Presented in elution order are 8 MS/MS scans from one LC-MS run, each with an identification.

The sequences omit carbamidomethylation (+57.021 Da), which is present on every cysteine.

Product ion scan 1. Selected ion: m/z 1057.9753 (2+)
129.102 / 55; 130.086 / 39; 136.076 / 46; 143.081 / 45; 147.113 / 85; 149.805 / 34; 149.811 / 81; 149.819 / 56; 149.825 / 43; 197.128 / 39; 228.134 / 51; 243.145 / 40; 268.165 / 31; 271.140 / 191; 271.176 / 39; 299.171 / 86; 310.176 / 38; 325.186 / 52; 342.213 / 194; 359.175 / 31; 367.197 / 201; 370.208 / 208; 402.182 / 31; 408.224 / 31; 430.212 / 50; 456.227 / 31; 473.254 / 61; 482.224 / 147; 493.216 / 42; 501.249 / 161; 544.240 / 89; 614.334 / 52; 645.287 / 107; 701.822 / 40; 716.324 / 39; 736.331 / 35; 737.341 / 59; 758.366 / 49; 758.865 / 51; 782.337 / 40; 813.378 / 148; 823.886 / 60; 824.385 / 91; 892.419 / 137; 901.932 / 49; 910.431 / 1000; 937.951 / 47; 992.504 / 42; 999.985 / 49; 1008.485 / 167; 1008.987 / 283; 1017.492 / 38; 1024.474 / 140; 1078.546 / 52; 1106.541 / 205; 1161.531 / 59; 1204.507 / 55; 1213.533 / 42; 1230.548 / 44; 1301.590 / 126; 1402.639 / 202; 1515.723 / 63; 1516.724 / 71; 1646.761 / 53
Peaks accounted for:
147.11 → y1
310.18 → y2
367.20 → y3
482.22 → y4
645.29 → y5
716.32 → y6
813.38 → y7
910.43 → y8
1024.47 → y9
1161.53 → y10
143.08 → b2
271.14 → b4
370.21 → b5
501.25 → b6
614.33 → b7
1204.51 → b12
129.10 → y1-H2O
130.09 → y1-NH3
1230.55 → y11-H3PO4
1402.64 → y13-H3PO4
701.82 → y13-H3PO4++
1515.72 → y14-H3PO4
758.37 → y14-H3PO4++
1646.76 → y15-H3PO4
823.89 → y15-H3PO4++
901.93 → y17-H3PO4++
992.50 → b11-H3PO4
1106.54 → b12-H3PO4
243.15 → a4
342.21 → a5
473.25 → a6
1008.49 → parent-H3PO4++
228.13 → int AGV
299.17 → int AAGV
359.18 → int AGVM
544.24 → int PPAYN[Deamidated]
136.08 → Y immonium
758.87 → y14-H3PO4++ isotope
824.39 → y15-H3PO4++ isotope
1008.99 → parent-H3PO4++ isotope
1516.72 → y14-H3PO4 isotope
Ranking:
1. AAAGVMITAS[Phospho]HNPPAYN[Deamidated]GYK as its M+1 isotope - 90%
Modified residues: phosphorylation on S10 and deamidation on N17
Cleavages seen: 15 of 19
From protein: phosphoglucomutase (alpha-D-glucose-1,6-bisphosphate-dependent) (K1I37_19615, T0BS99)

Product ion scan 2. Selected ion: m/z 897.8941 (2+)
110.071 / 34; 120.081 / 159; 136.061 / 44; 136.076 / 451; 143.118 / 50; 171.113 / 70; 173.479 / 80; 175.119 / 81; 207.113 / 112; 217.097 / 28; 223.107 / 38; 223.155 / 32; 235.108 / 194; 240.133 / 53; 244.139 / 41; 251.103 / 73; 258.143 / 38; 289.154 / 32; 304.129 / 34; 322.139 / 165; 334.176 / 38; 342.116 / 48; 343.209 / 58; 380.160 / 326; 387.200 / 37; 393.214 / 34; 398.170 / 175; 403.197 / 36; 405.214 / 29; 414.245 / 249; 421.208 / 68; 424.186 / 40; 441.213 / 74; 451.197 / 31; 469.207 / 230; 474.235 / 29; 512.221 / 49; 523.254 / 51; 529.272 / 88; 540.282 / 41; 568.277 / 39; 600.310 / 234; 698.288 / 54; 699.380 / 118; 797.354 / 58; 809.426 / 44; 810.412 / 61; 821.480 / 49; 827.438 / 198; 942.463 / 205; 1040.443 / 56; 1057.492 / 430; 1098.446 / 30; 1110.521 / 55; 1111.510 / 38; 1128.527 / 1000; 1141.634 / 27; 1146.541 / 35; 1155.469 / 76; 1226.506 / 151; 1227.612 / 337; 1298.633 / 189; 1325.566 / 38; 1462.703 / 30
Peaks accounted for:
175.12 → y1
342.12 → y2
512.22 → y4
698.29 → y6
797.35 → y7
1040.44 → y9
1155.47 → y10
1226.51 → y11
1325.57 → y12
235.11 → b2
398.17 → b3
469.21 → b4
568.28 → b5
244.14 → y2-H3PO4
343.21 → y3-H3PO4
414.25 → y4-H3PO4
529.27 → y5-H3PO4
600.31 → y6-H3PO4
699.38 → y7-H3PO4
827.44 → y8-H3PO4
942.46 → y9-H3PO4
1057.49 → y10-H3PO4
1128.53 → y11-H3PO4
1227.61 → y12-H3PO4
1298.63 → y13-H3PO4
217.10 → b2-H2O
380.16 → b3-H2O
451.20 → b4-H2O
207.11 → a2
441.21 → a4
540.28 → a5
143.12 → int AV-CO
171.11 → int AV
223.11 → int SY-CO
251.10 → int SY
304.13 → int SYA-H2O
322.14 → int SYA
334.18 → int YAV
405.21 → int YAVA
421.21 → int SYAV
120.08 → F immonium
136.08 → Y immonium
Ranking:
1. FSYAVADDQVADAVS[Phospho]R as its M+1 isotope - 99%
Modified residues: phosphorylation on S15
Cleavages seen: 11 of 15
From protein: Aminotransferase (K1I37_02690, A0A9E7D073)

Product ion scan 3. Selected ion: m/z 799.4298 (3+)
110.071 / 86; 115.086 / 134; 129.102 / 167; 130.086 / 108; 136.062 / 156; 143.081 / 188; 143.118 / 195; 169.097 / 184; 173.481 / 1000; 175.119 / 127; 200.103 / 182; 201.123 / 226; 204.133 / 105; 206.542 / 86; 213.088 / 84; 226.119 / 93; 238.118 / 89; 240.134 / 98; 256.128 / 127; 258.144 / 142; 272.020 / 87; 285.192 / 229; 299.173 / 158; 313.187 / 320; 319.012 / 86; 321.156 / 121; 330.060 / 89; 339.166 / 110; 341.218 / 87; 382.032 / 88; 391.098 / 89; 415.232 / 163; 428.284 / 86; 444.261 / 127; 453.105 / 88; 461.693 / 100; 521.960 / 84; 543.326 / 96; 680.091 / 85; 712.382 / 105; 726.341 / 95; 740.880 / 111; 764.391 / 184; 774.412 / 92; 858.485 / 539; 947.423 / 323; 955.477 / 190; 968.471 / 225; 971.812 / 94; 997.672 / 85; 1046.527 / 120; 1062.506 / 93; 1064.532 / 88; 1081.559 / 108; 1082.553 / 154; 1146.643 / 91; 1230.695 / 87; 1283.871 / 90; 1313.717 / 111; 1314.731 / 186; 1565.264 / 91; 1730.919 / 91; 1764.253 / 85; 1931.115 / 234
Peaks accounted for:
415.23 → y4
543.33 → y5
858.49 → y8
1313.72 → y13
726.34 → b7
968.47 → b9
1081.56 → b10
129.10 → y1-H2O
130.09 → y1-NH3
1064.53 → b10-NH3
1314.73 → y13 isotope
Ranking:
1. NPQTGEVIEIPASTVPAFKPGNK as its M+2 isotope - 90%
Modified residues: none
Cleavages seen: 6 of 22
From protein: HU family DNA-binding protein (K1I37_01380, A0A9E6ZJ73)

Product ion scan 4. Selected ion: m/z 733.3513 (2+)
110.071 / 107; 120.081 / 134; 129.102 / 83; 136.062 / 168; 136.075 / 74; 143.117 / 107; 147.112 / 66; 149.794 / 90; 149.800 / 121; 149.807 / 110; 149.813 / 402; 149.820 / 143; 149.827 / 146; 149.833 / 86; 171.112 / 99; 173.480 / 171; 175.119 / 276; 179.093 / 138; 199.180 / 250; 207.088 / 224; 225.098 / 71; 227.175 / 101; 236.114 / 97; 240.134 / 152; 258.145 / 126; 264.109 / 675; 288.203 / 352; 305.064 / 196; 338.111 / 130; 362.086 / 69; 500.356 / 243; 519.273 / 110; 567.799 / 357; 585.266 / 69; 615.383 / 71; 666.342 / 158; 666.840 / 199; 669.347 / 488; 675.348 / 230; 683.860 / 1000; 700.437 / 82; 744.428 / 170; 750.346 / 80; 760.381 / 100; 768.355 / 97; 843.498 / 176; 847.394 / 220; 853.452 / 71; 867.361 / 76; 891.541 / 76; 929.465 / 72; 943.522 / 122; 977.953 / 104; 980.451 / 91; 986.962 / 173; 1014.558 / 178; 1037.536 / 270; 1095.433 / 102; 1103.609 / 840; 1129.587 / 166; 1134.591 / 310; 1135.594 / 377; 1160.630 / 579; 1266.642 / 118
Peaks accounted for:
175.12 → y1
500.36 → y4
615.38 → y5
744.43 → y6
843.50 → y7
1103.61 → y9
1160.63 → y10
305.06 → b2
362.09 → b3
207.09 → b2-H3PO4
264.11 → b3-H3PO4
867.36 → b8-H3PO4
980.45 → b9-H3PO4
683.86 → parent-H3PO4++
110.07 → H immonium
136.08 → Y immonium
Ranking:
1. S[Phospho]HGPYVEDLLVR as its M+1 isotope - 99%
Modified residues: phosphorylation on S1
Cleavages seen: 7 of 11
From protein: M42 family metallopeptidase (K1I37_07560, T0CZE1)

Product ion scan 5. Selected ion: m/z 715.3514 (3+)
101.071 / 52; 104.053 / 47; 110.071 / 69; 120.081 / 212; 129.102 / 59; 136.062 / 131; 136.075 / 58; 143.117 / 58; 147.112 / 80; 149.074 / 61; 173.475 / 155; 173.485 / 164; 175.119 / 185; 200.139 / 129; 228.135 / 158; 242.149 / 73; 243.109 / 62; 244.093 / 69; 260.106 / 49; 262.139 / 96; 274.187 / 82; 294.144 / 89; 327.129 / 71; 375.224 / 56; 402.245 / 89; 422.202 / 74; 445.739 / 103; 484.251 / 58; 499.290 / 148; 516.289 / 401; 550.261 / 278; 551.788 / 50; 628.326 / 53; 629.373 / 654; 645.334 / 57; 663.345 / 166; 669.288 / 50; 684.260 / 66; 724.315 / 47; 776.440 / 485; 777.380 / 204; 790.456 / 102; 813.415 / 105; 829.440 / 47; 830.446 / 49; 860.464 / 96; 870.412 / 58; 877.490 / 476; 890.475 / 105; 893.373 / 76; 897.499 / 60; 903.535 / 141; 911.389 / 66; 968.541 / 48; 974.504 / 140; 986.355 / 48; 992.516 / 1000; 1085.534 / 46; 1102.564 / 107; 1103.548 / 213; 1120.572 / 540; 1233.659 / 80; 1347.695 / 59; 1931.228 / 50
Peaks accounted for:
175.12 → y1
274.19 → y2
402.25 → y3
516.29 → y4
629.37 → y5
776.44 → y6
877.49 → y7
992.52 → y8
1120.57 → y9
1233.66 → y10
1347.70 → y11
860.46 → y7-NH3
974.50 → y8-H2O
1102.56 → y9-H2O
1103.55 → y9-NH3
551.79 → y9-H2O++
200.14 → int IN-CO
228.14 → int IN
242.15 → int QI
243.11 → int NQ
244.09 → int QD
484.25 → int QQIN
101.07 → Q immonium
104.05 → M immonium
120.08 → F immonium
Ranking:
1. MS[Phospho]KQQINIQDTFLNQVR as its M+1 isotope - 98%
Modified residues: phosphorylation on S2
Cleavages seen: 11 of 16
From protein: RNA-binding protein Hfq (hfq, T0CKM3)

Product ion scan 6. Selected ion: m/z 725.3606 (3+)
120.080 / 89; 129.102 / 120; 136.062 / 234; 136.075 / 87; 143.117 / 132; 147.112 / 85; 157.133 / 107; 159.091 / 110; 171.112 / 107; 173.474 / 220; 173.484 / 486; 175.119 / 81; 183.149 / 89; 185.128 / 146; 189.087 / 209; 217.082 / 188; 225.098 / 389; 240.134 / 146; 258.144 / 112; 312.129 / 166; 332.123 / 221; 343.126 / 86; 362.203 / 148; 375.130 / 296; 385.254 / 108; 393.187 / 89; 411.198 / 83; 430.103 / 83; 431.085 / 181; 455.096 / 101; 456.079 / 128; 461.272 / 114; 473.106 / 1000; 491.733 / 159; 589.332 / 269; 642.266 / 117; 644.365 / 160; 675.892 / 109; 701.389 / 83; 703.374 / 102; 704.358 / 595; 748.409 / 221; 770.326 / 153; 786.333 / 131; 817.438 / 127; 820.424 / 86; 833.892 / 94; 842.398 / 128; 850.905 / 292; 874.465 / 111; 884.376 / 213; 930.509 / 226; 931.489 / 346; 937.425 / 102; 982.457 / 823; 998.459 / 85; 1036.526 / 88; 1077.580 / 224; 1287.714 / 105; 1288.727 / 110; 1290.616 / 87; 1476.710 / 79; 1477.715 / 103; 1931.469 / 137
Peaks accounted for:
175.12 → y1
385.25 → y3
748.41 → y6
217.08 → b2
817.44 → y7-H3PO4
930.51 → y8-H3PO4
1077.58 → y9-H3PO4
1287.71 → y11-H3PO4
644.37 → y11-H3PO4++
701.39 → y12-H3PO4++
343.13 → b4-H2O
189.09 → a2
120.08 → F immonium
1288.73 → y11-H3PO4 isotope
Ranking:
1. SESGVITNPIFLS[Phospho]PEHPIR as its M+1 isotope - 98%
Modified residues: phosphorylation on S13
Cleavages seen: 4 of 18
From protein: Inosine-5'-monophosphate dehydrogenase (guaB, A0A9E6ZJ65)

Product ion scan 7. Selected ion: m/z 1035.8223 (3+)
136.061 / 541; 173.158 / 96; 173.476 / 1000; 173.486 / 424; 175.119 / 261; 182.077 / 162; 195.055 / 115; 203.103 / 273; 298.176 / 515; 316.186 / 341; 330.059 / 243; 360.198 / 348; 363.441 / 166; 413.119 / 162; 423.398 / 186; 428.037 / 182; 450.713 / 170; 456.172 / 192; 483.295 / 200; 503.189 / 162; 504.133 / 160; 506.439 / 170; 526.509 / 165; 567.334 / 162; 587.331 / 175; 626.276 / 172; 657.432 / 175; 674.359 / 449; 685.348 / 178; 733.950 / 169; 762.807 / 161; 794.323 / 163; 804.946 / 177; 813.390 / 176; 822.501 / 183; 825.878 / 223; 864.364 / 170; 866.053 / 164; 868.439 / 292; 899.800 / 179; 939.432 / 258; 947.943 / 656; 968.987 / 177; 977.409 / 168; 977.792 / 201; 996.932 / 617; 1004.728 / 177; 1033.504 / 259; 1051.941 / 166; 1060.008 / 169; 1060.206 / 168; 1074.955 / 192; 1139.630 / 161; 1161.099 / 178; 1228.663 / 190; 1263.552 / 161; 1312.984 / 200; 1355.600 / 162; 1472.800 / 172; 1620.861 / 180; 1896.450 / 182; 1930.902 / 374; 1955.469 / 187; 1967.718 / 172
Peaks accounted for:
175.12 → y1
360.20 → y4
674.36 → y7
868.44 → y9
1263.55 → y12
996.93 → y19++
203.10 → b2
316.19 → b3
947.94 → y19-H3PO4++
298.18 → b3-H2O
Ranking:
1. TTLLASGEAVGLPEGQFGNS[Phospho]EVGHSNIGAGR - 90%
Modified residues: phosphorylation on S20
Mass error: -3.7 ppm
Cleavages seen: 8 of 30
From protein: 2,3-bisphosphoglycerate-independent phosphoglycerate mutase (gpmI, T0D0V9)

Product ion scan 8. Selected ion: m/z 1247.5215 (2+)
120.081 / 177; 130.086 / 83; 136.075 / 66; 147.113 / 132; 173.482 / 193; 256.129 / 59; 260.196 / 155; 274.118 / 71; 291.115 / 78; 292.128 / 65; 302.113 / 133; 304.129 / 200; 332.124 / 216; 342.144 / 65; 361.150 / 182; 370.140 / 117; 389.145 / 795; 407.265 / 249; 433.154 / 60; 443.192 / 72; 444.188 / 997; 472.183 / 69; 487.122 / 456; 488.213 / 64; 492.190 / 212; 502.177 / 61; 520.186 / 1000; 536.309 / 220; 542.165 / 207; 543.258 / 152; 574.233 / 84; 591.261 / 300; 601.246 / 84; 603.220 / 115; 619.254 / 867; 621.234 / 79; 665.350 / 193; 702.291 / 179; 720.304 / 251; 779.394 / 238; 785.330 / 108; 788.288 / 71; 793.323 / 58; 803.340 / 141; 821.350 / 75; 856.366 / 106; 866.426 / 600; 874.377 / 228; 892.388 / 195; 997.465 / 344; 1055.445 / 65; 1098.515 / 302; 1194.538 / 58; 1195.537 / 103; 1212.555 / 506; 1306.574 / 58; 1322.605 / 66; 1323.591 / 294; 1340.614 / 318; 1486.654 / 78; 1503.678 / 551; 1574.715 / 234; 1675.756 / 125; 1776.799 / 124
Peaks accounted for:
147.11 → y1
260.20 → y2
407.27 → y3
536.31 → y4
665.35 → y5
779.39 → y6
866.43 → y7
997.47 → y8
1098.52 → y9
1212.56 → y10
1340.61 → y11
1503.68 → y12
1574.72 → y13
1675.76 → y14
1776.80 → y15
487.12 → b4
130.09 → y1-NH3
1194.54 → y10-H2O
1195.54 → y10-NH3
1322.61 → y11-H2O
1323.59 → y11-NH3
1486.65 → y12-NH3
332.12 → b3-H3PO4
389.15 → b4-H3PO4
520.19 → b5-H3PO4
619.25 → b6-H3PO4
720.30 → b7-H3PO4
821.35 → b8-H3PO4
892.39 → b9-H3PO4
1055.45 → b10-H3PO4
292.13 → int YQ
120.08 → F immonium
136.08 → Y immonium
Ranking:
1. DS[Phospho]FGMVTTAYQNTMSNEEFLK as its M+1 isotope - 99%
Modified residues: phosphorylation on S2
Cleavages seen: 16 of 20
From protein: Glutamate dehydrogenase (K1I37_09295, A0A9E6ZUP3)

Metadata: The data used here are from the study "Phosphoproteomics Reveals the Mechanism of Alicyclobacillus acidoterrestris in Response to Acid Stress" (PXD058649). The sample analysed here came from Alicyclobacillus acidoterrestris. Recorded for this sample: material: cells; medium: AAM medium. Peptides were produced with trypsin as the protease. Instrument and fragmentation method: Q Exactive HF, HCD.